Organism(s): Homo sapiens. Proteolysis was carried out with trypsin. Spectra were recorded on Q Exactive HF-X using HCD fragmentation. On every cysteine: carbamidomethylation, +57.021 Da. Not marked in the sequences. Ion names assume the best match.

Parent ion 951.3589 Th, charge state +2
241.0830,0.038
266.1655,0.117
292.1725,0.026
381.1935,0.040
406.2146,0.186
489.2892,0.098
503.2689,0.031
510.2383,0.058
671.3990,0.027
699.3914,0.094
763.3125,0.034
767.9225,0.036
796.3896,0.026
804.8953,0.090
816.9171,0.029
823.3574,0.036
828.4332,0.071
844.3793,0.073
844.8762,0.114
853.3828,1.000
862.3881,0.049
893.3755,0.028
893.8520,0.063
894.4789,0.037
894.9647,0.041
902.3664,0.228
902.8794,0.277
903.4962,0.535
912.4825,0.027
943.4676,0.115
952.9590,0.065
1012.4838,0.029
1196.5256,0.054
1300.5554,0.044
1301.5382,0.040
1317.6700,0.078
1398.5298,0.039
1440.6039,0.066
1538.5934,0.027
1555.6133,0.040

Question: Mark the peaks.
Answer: y2 +DK[+4.0251] at 266.1655; y3 +D at 381.1935; y4 +E at 510.2383; b2 +R[+6.0201]E at 292.1725; b3 +N at 406.2146; b4 +P at 503.2689; b6 +PV at 699.3914; b7 +E at 828.4332; b8 +D at 943.4676; y12-H3PO4 at 1398.5298; b9-H3PO4 at 1012.4838; b13-H3PO4 at 1538.5934; a6 at 671.3990; parent-H3PO4++ at 902.3664

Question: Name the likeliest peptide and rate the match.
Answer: R[+6.0201]ENPPVEDS[+79.9663]S[+79.9663]DEDDK[+4.0251]
Confidence in the match: 99%

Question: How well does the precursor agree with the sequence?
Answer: Calculated m/z 951.3578 implies an error of +1.2 ppm.